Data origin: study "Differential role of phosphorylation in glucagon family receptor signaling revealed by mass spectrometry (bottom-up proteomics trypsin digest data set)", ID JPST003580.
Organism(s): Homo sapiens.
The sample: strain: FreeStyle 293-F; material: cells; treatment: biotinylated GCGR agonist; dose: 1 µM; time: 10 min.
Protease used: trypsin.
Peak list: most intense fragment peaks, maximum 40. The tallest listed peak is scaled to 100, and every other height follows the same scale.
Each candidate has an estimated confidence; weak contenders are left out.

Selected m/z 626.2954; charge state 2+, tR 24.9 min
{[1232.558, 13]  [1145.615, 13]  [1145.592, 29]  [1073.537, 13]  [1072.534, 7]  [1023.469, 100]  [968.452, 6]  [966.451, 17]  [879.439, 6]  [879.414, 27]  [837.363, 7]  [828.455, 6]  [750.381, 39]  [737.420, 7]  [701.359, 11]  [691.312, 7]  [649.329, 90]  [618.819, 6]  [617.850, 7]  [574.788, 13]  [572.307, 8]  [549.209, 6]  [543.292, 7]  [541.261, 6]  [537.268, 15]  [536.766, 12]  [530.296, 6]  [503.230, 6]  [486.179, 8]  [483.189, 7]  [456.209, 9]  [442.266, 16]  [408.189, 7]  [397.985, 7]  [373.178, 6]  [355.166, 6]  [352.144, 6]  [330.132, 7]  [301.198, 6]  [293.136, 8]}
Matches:
#1 VEGSETPYVDR - near certain, 99%
Elemental formula: C53H82N14O21 | Calculated monoisotopic mass: 1250.5779 Da | Precursor error: -1.3 ppm | Share of listed intensity explained: 50% | Protein match: Splicing factor ESS-2 homolog (ESS2, Q96DF8) | Order not fixed by the main ion series: V1-E2, P7-R11
Fragment ions:
649.329: y5
750.381: y6
879.414: y7
966.451: y8
1023.469: y9
373.178: b4
503.230: y9-H2O²⁺
355.166: b4-H2O